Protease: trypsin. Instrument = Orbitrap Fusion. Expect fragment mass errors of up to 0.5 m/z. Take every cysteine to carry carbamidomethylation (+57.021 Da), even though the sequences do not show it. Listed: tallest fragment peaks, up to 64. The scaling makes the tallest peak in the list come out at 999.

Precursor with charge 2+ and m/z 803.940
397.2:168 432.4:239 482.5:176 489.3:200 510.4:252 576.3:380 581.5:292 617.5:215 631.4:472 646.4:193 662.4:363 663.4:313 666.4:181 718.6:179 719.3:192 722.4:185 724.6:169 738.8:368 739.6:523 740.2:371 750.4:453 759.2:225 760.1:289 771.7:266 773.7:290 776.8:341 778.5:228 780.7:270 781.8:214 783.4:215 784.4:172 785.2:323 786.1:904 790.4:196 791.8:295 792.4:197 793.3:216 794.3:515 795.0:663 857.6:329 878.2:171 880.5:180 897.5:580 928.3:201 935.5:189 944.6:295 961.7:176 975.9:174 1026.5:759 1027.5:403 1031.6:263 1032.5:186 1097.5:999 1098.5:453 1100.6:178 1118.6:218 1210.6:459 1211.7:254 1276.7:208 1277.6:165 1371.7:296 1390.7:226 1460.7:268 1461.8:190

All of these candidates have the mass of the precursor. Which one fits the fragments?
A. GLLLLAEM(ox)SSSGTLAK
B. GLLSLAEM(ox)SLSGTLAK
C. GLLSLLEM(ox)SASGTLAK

Best fit: A
Matches among the b and y ions: 20 for A, 10 for B and 9 for C.

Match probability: 0.99
Labelled peaks: 397.2 = b4; 432.4 = y4; 482.5 = a5; 489.3 = y5; 510.4 = b5; 576.3 = y6; 581.5 = b6; 646.4 = y7-NH3; 662.4 = y13^2; 750.4 = y8; 795.0 = precursor-H2O^2; 857.6 = b8; 897.5 = y9; 944.6 = b9; 1026.5 = y10; 1027.5 = y10+i; 1031.6 = b10; 1032.5 = b10+i; 1097.5 = y11; 1098.5 = y11+i; 1100.6 = b11-H2O; 1118.6 = b11; 1210.6 = y12; 1211.7 = y12+i; 1276.7 = b13; 1277.6 = b13+i; 1371.7 = b14-H2O; 1460.7 = b15; 1461.8 = b15+i